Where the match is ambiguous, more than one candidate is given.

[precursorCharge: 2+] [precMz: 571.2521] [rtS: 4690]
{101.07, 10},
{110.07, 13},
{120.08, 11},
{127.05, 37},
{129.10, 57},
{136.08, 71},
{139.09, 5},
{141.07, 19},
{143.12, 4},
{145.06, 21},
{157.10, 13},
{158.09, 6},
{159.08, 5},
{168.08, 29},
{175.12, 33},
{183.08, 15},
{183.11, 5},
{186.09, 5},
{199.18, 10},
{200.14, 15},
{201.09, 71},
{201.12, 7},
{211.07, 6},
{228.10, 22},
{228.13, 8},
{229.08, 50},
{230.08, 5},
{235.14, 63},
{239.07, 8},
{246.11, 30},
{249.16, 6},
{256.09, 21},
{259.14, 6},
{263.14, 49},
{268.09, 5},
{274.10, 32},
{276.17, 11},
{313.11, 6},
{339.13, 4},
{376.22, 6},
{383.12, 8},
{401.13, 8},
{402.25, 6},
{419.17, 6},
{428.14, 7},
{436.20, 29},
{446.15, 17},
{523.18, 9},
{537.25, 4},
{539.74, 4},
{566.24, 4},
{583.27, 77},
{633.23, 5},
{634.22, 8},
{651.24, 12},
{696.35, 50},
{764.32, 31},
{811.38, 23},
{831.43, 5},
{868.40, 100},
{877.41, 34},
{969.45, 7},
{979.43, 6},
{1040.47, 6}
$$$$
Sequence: [Carbamidomethyl]-DTGDIFC[Carbamidomethyl]TR [0.80]; D[Carbamidomethyl]TGDIFC[Carbamidomethyl]TR [0.10]
Precursor neutral mass: 1140.490 Da
Annotation for the leading candidate:
* 120.08 = Imm-F
* 145.06 = a1
* 158.09 = y1-NH3
* 175.12 = y1
* 246.11 = a2
* 256.09 = b2-H2O
* 259.14 = y2-NH3
* 274.10 = b2
* 276.17 = y2
* 313.11 = b3-H2O
* 419.17 = y3-NH3
* 428.14 = b4-H2O
* 436.20 = y3
* 446.15 = b4
* 566.24 = y4-NH3
* 583.27 = y4
* 696.35 = y5
* 811.38 = y6
* 868.40 = y7
* 969.45 = y8

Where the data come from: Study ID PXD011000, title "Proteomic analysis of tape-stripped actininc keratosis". Sample source (organism): Homo sapiens. Recorded for this sample: material: skin stratum corneum (tape strip); clinical group: actinic keratosis lesion. Peptides were generated by digestion with trypsin. For these measurements the instrument was Q Exactive and fragmentation was done by HCD.